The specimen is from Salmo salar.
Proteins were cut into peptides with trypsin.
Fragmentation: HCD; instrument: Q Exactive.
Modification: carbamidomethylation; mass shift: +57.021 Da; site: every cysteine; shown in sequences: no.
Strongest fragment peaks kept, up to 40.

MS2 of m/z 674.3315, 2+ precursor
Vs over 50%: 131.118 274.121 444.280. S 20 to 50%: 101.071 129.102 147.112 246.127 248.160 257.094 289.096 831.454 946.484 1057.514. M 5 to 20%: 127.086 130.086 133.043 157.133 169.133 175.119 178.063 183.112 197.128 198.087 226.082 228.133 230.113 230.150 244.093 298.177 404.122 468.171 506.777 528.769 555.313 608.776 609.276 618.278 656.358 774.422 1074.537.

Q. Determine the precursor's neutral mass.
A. Taking the proton mass 1.00728 off the m/z and then multiplying by 2 gives 1346.648 Da.

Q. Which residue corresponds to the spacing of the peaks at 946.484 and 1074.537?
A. Gap 128.053: glutamine (Q), residue mass 128.059.

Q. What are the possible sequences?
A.
  LCQDGTTQPVTK [firm]

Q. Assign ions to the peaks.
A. y4 444.280, b2 274.121, y2 248.160, y1 147.112, y9 946.484, y8 831.454, y1-H2O 129.102, a2 246.127, imm(Q) 101.071, y10-NH3 1057.514, int CQ 289.096, imm(C(cam)) 133.043, y10 1074.537, y10-H2O^2 528.769, int PV 197.128, int CQD 404.122, y1-NH3 130.086, int PV-CO 169.133, y2-H2O 230.150, y11-NH3^2 609.276, int TQ 230.113, y5-NH3 555.313, int QD 244.093, y6-NH3 656.358, int PVT 298.177

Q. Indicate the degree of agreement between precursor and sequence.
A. m/z calculated: 674.3323. Resulting error: -1.2 ppm.

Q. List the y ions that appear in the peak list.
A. y1, y2, y4, y8, y9 and y10.